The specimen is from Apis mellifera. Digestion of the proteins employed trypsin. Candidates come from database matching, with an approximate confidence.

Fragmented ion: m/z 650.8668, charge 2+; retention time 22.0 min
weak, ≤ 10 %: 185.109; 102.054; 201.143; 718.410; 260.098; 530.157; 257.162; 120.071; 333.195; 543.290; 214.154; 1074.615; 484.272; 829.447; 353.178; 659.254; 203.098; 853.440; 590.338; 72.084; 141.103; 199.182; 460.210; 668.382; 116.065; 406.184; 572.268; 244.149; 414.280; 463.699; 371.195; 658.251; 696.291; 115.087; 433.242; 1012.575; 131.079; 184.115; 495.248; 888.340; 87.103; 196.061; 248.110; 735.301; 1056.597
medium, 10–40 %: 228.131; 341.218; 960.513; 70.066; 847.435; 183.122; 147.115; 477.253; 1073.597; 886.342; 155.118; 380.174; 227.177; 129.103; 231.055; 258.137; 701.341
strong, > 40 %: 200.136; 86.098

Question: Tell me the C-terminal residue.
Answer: Lysine (K)

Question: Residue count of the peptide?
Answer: Residue count: 11.

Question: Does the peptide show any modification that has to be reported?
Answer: No, none.

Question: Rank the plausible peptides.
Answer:
1. NILLEQIAMQK, 99%

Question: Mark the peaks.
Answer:
86.098	immonium L/I
87.103	immonium L/I M+1
102.054	immonium E
129.103	y1-18
147.115	y1
199.182	internal-IL-28
200.136	a2
201.143	a2 M+1
227.177	internal-IL
228.131	b2
257.162	y2-18
258.137	y2-17
341.218	b3
353.178	internal-LEQ-18
371.195	internal-LEQ
460.210	y4-17
477.253	y4
484.272	internal-LLEQ
590.338	y5
701.341	y6-17
718.410	y6
829.447	y7-18
847.435	y7
960.513	y8
1056.597	y9-17
1073.597	y9
1074.615	y9 M+1

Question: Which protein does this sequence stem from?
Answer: Synaptonemal complex protein 1 (725649, A0A7M7G2F5), residues 374 to 384.